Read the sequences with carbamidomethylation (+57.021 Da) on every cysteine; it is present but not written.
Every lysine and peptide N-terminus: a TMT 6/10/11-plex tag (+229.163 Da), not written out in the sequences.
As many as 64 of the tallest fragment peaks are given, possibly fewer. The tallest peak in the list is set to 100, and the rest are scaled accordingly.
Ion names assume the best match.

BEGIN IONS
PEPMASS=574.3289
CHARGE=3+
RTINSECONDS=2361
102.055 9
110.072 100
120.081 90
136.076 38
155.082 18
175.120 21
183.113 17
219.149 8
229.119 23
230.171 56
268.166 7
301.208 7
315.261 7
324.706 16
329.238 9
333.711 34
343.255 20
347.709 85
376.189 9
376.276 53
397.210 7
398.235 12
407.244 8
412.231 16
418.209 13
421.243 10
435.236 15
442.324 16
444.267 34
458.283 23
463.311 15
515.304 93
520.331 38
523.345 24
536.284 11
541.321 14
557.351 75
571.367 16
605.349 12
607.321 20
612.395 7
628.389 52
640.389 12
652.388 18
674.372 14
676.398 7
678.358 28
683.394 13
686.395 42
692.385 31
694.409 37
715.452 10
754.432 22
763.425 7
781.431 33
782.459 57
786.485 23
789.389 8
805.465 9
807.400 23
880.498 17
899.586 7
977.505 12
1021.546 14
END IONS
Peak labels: E immonium = 102.055, H immonium = 110.072, F immonium = 120.081, whole tag = 230.171, a1 = 315.261, b1 = 343.255, b4(2+) = 347.709, FVE internal = 376.189, y1 = 376.276, b5(2+) = 421.243, b2 = 442.324, y2 = 523.345, b3 = 557.351, y3 = 652.388, b4-H2O = 676.398, b4 = 694.409, y4-H2O = 763.425, y4 = 781.431, y5 = 880.498
Peptide call: LVN(deam)HFVEEFK (99%)
Mods: deamidation on N3 | Precursor mass error: +2.7 ppm | Share of listed intensity explained: 42% | Cleavages seen: 9 of 9 | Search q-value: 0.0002 | Taxon: Homo sapiens | Measured neutral mass: 1719.965 Da | Order taken from the database: none

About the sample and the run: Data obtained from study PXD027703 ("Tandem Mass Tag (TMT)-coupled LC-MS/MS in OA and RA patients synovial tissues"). Taxon: Homo sapiens. Enzyme: trypsin. For these measurements the instrument was Q Exactive and fragmentation was done by HCD.